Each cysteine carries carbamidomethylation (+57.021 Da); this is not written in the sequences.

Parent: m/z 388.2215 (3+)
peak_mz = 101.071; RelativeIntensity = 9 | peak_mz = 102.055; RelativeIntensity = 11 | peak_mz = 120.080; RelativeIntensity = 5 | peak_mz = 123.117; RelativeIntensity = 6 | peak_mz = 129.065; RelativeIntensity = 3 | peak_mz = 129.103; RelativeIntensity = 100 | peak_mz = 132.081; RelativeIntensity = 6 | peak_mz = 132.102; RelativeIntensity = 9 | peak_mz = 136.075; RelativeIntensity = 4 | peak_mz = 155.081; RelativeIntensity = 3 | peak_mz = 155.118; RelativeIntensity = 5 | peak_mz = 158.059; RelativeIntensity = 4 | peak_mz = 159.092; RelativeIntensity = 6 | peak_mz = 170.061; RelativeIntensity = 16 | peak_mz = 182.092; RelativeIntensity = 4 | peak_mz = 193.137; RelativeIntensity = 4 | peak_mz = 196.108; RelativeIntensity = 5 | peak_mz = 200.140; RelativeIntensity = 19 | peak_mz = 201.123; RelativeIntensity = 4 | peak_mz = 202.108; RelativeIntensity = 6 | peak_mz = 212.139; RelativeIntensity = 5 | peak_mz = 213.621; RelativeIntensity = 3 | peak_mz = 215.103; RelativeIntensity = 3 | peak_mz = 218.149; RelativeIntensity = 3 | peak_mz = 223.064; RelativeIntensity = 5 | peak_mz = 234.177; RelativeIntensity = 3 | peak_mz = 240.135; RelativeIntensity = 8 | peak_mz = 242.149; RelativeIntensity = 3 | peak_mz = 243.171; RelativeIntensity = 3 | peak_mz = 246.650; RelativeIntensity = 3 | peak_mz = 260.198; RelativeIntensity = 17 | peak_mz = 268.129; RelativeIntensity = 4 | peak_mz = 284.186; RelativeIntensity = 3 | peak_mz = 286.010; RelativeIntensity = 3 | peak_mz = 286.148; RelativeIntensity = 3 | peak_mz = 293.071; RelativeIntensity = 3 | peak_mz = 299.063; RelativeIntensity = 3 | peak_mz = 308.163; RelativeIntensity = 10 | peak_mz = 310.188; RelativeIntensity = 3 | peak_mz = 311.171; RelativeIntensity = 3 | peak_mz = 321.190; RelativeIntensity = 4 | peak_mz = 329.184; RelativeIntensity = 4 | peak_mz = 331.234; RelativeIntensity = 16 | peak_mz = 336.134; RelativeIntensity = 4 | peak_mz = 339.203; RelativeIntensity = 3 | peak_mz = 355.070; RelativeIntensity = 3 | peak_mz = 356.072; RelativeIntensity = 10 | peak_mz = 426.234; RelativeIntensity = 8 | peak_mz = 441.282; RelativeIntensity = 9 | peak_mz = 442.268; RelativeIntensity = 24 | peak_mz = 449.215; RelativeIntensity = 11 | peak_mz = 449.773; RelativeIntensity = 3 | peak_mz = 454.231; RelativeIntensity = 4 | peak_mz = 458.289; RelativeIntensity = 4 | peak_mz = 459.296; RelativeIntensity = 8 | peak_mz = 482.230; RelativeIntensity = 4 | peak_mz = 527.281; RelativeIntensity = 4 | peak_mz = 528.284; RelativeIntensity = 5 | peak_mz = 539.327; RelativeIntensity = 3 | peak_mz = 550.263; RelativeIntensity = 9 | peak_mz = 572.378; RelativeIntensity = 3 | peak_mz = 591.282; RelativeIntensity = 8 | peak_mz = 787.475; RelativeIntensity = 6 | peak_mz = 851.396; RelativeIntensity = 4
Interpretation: M[Oxidation]TKVDLQAKL
ID confidence: 0.99
Modified residues: oxidation on M1 | Monoisotopic mass: 1161.6427 Da | Error: -0.1 ppm | Bond coverage: 5 of 9 | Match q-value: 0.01 | Organism: Homo sapiens | Measured neutral mass: 1161.643 Da | Residues whose order the peaks leave open: M1-D5
Matched peaks: {"101.071": "Q immonium", "132.102": "y1", "243.171": "y2-NH3", "260.198": "y2", "331.234": "y3", "441.282": "y4-H2O", "442.268": "y4-NH3", "459.296": "y4", "527.281": "b5-CH4SO", "572.378": "y5", "591.282": "b5"}

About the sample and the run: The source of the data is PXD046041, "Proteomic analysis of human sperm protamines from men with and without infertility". The biological source of the sample is Homo sapiens. Conditions of this sample: material: sperm; extract: acid-extracted protamines, gel bands of protamine 1 and 2. The sample was digested using chymotrypsin. Data were collected on Orbitrap Fusion Lumos.